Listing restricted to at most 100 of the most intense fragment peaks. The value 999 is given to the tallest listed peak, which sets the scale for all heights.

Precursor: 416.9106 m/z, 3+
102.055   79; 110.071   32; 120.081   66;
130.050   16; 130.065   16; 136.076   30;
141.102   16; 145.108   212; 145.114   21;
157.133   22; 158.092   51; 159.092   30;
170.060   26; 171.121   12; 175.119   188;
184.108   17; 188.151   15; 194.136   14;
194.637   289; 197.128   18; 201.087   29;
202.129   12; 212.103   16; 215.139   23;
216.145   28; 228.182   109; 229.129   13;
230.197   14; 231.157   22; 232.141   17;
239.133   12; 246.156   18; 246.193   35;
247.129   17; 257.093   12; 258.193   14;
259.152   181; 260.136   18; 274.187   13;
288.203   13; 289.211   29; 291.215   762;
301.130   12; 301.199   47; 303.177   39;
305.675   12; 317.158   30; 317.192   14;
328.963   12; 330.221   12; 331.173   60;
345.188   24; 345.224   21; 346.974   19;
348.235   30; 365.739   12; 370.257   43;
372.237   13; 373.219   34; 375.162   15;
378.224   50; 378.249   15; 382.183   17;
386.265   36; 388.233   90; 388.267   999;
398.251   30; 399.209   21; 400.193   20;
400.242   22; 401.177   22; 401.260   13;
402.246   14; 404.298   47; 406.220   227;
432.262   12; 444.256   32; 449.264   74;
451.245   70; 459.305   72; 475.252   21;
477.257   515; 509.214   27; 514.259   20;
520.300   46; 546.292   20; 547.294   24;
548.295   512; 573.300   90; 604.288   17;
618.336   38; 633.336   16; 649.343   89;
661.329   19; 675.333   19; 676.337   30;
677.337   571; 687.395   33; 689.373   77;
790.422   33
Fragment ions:
| m/z | ion |
|---|---|
| 291.215 | y1 |
| 388.267 | y2 |
| 194.637 | y2^2 |
| 459.305 | y3 |
| 259.152 | b1 |
| 406.220 | b2 |
| 477.257 | b3 |
| 548.295 | b4 |
| 677.337 | b5 |
| 790.422 | b6 |
| 274.187 | y1-NH3 |
| 370.257 | y2-H2O |
| 231.157 | a1 |
| 378.224 | a2 |
| 449.264 | a3 |
| 520.300 | a4 |
| 649.343 | a5 |
| 201.087 | internal AE |
| 102.055 | immonium E |
| 120.081 | immonium F |
| 145.108 | intact tag |
Interpretation: (+144.10)-NFAAELAPK(+144.10) (99%)
Theoretical neutral mass: 1247.7118 Da | Share of listed intensity explained: 69% | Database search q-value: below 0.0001 | From protein: Dehydrogenase/reductase SDR family member 4 (Dhrs4, Q99LB2) | Taxon: Mus musculus

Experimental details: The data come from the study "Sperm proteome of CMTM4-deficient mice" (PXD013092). Taxonomy: Mus musculus. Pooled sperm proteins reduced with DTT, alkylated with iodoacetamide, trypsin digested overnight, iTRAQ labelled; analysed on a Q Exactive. Sample conditions: material: sperm; itraq mix: Cmtm4 knockout and wild type. Digestion of the proteins employed trypsin. Instrument | Q Exactive.